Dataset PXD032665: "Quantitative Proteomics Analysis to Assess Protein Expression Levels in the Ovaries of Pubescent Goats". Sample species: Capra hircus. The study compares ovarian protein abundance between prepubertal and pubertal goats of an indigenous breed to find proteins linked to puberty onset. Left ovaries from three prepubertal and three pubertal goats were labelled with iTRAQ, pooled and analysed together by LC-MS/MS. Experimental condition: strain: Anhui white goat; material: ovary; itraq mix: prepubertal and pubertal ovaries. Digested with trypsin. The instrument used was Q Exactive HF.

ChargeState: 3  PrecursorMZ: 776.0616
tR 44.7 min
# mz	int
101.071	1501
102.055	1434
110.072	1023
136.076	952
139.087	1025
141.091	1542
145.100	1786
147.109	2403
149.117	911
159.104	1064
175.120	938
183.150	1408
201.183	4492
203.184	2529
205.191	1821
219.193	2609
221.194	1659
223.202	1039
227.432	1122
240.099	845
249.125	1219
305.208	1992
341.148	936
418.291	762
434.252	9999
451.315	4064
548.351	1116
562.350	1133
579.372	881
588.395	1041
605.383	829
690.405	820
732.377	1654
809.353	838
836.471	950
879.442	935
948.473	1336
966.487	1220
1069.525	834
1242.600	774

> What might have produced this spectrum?
[+304.2054]-EPGSGFSFEFTEQQK[+304.2054] (confidence 0.99)

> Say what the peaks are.
imm(Q) at 101.071, imm(E) at 102.055, whole tag at 305.208, b1 at 434.252, y1 at 451.315, y2-NH3 at 562.350, y2 at 579.372, y3-NH3 at 690.405, b5 at 732.377, y4 at 836.471, b6 at 879.442, b7-H2O at 948.473

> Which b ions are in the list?
b1, b5 and b6.

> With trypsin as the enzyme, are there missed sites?
Missed sites: 0.

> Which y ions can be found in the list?
y1, y2 and y4.